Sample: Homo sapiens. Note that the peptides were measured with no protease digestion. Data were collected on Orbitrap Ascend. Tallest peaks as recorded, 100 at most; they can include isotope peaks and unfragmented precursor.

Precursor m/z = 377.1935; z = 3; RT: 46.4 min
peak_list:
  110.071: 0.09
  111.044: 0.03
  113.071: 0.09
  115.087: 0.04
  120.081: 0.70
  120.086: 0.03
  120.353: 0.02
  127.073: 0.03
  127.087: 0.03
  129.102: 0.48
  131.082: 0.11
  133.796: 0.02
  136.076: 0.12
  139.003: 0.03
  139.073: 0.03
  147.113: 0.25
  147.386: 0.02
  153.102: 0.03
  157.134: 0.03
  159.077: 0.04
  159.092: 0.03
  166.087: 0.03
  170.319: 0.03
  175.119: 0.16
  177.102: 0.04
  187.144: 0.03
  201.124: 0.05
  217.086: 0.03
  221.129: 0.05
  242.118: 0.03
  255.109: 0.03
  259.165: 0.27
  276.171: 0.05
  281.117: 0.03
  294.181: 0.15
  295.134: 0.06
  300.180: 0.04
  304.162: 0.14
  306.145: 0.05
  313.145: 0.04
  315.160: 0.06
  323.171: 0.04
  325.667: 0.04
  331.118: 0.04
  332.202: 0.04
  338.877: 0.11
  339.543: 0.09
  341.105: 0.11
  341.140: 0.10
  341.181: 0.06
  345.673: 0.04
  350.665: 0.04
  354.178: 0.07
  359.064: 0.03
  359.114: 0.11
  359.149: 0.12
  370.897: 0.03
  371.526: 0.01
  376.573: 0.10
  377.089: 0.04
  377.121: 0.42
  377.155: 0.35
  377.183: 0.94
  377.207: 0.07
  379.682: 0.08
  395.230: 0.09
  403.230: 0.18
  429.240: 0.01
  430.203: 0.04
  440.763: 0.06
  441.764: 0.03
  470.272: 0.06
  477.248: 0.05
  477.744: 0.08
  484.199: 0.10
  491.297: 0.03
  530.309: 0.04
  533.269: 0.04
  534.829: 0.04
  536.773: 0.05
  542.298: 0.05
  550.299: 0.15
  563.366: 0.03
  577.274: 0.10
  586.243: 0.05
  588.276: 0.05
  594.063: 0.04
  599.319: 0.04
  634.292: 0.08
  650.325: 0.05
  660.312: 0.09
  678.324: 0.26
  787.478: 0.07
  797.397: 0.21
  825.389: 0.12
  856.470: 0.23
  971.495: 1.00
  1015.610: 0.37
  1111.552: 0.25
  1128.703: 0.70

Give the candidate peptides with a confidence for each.
GTDRTGFTFK
Match probability: 99%

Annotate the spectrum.
120.081  imm. F
129.102  y1-18
131.082  a2
147.113  y1
159.077  b2
276.171  y2-18
294.181  y2
306.145  int TGF
395.230  y3
430.203  b4
477.248  y8-18(2+)
536.773  y9(2+)
542.298  y4
588.276  b6
599.319  y5
856.470  y7
971.495  y8

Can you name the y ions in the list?
y1, y2, y3, y4, y5, y7, y8 and y9.

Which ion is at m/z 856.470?
m/z 856.470 = y7; the last 7 residues (RTGFTFK), charge 1+.

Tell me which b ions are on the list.
b2, b4 and b6.

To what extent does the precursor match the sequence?
The m/z should be 377.1927 in theory, so the error is +2.0 ppm.